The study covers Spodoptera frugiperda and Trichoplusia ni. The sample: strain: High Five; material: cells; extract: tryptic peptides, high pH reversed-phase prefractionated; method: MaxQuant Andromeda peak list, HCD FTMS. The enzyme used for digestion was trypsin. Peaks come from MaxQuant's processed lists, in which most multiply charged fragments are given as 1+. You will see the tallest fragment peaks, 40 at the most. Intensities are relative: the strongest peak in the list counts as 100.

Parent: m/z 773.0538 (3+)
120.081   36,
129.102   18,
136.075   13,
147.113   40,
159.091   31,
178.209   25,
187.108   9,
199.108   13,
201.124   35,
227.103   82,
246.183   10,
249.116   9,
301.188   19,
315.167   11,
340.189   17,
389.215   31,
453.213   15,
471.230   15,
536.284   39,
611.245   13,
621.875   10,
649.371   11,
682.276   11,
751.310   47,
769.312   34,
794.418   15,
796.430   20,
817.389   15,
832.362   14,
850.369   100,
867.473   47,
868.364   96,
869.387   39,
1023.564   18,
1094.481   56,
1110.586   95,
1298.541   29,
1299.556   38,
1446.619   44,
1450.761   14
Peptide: HSEQEASVPEISGVAFIFNQK (firm)
Molecular formula: C103H157N27O34
Calculated monoisotopic mass: 2316.1386 Da
Cleavages seen: 13 of 20
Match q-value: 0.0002
From protein: F-actin monooxygenase (LOC113503945, A0A7E5WP12)
Position in protein: 259-279
Species: Trichoplusia ni
Precursor neutral mass: 2316.140 Da
Residues whose order the peaks leave open: H1-E5, P9-E10, G13-V14, N19-Q20
Fragment annotation: 120.081 imm F; 129.102 y1-H2O; 147.113 y1; 187.108 int SV; 199.108 int PE-CO; 201.124 int IS; 227.103 int PE; 315.167 int SGVA; 340.189 int PEI; 389.215 y3; 536.284 y4; 611.245 b5; 649.371 y5; 682.276 b6; 751.310 b7-H2O; 769.312 b7; 796.430 y6; 850.369 b8-H2O; 867.473 y7; 868.364 b8; 1023.564 y9; 1094.481 b10; 1110.586 y10